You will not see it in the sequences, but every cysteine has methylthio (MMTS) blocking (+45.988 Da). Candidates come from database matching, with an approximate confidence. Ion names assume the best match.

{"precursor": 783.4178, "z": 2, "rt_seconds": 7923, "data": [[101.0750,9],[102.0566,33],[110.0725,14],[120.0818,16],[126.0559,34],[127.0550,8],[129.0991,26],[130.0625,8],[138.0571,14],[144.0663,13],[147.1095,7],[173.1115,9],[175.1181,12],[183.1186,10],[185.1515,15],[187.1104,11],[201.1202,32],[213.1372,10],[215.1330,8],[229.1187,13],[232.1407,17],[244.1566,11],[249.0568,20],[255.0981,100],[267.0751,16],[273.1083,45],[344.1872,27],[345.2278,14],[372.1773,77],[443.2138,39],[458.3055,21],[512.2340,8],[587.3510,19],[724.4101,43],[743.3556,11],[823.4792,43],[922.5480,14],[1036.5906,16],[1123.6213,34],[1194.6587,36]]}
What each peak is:
y1 +R 175.1181
y2 +G 232.1407
y3 +L 345.2278
y4 +I 458.3055
y5 +E 587.3510
y6 +H 724.4101
y7 +V 823.4792
y8 +V 922.5480
y9 +N 1036.5906
y10 +S 1123.6213
y11 +A 1194.6587
b1 +(ac)-T 144.0663
b2 +E 273.1083
b3 +V 372.1773
b4 +A 443.2138
b7 +SNV 743.3556
b2-H2O 255.0981
b5-H2O 512.2340
internal-EV 229.1187
imm(E) 102.0566
imm(H) 110.0725
Proposed peptide: (ac)-TEVASNVVHEILGR (0.99)
Mods: acetylation on the N-terminus; Calculated mass: 1564.8209 Da; Backbone bonds with an ion: 13 of 13; Stretches of unproven order: none

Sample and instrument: The specimen is from Solanum tuberosum. Experimental condition: material: tuber tissue. The protease used was trypsin. MS instrument: Q Exactive.